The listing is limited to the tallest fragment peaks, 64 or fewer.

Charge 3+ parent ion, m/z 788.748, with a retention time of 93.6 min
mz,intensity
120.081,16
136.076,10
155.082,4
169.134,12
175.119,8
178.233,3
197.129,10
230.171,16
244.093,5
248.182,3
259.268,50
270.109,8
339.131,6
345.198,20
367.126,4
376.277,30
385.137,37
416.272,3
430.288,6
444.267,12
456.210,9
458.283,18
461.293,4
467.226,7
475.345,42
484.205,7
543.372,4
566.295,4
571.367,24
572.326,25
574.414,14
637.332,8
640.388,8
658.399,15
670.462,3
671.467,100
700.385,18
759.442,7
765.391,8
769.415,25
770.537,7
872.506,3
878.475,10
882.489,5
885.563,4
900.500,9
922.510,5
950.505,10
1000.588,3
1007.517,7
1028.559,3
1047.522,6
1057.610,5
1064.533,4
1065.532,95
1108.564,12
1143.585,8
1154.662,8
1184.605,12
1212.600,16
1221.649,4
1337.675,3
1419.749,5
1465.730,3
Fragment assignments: 175.119 -> y1 +R, 467.226 -> y3 +YE, 566.295 -> y4 +V, 637.332 -> y5 +A, 765.391 -> y6 +Q, 878.475 -> y7 +L, 1007.517 -> y8 +E, 1108.564 -> y9 +T, 1221.649 -> y10 +L, 345.198 -> b1 +(+229.16)-D, 444.267 -> b2 +V, 572.326 -> b3 +Q, 700.385 -> b4 +Q, 900.500 -> b6 +SI, 1028.559 -> b7 +Q, 1143.585 -> b8 +D, 882.489 -> b6-H2O, 416.272 -> a2, 872.506 -> a6, 136.076 -> Imm-Y, 230.171 -> intact tag
Potential peptides:
  (+229.16)-DVQQSIQDLTELQAVYER, probability 0.99
Theoretical neutral mass: 2363.2172 Da; Bond coverage: 15 of 17; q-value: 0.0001; Protein match: Spore coat protein F-like protein YraG (yraG, O07919); Protein positions: 47-64
Likely co-fragmented peptide: (+229.16)-DLLSEYDFPGDDVPVVK(+229.16) [z=3] - 376.277 -> y1, 458.283 -> b2, 475.345 -> y2, 571.367 -> b3, 574.414 -> y3, 658.399 -> b4, 671.467 -> y4, 770.537 -> y5, 885.563 -> y6, 950.505 -> b6, 1000.588 -> y7, 1057.610 -> y8, 1065.532 -> b7, 1154.662 -> y9, 1212.600 -> b8

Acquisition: Source organism: Bacillus subtilis PY79. The sample: strain: PY79; material: mature spores; extract: high pH reversed-phase peptide fraction; fraction: 3. The peptides come from proteins digested with trypsin. Instrument for these spectra: Orbitrap Fusion.